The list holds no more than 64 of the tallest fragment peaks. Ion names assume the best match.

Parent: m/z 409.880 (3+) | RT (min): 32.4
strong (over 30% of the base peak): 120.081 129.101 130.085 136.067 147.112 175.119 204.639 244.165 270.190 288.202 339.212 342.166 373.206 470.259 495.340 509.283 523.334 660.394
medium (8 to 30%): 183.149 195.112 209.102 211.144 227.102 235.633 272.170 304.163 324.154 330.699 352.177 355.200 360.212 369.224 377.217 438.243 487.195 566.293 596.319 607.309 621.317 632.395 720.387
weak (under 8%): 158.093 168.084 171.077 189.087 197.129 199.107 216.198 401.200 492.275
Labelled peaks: 147.112 -> y1, 373.206 -> y3, 470.259 -> y4, 235.633 -> y4²⁺, 607.309 -> y5, 304.163 -> y5²⁺, 270.190 -> b2, 621.317 -> b5, 129.101 -> y1-H2O, 130.085 -> y1-NH3, 355.200 -> y3-H2O, 339.212 -> b3-H3PO4, 523.334 -> b5-H3PO4, 660.394 -> b6-H3PO4, 330.699 -> b6-H3PO4²⁺, 492.275 -> b9-H3PO4²⁺, 377.217 -> p-H3PO4³⁺, 195.112 -> internal-PP, 199.107 -> internal-PE-CO, 227.102 -> internal-PE, 324.154 -> internal-PPE
Proposed sequence: RLS(+79.97)ALHPPEK 0.99
PTMs: phosphorylation on S3; Theoretical neutral mass: 1226.6173 Da; Share of listed intensity explained: 48%; Cleavages seen: 5 of 9; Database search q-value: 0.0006; From protein: Signal recognition particle receptor subunit alpha (SRPRA, P08240); Protein's organism: Homo sapiens; Precursor neutral mass: 1226.618 Da; Residues whose order the peaks leave open: R1-L2, S3-L5, P8-E9

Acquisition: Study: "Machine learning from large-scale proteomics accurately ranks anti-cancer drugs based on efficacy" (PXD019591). The sample originates from Homo sapiens. Conditions of this sample: material: cancer cell line. Peptides were generated by digestion with trypsin. The peptides were measured on Q Exactive Plus.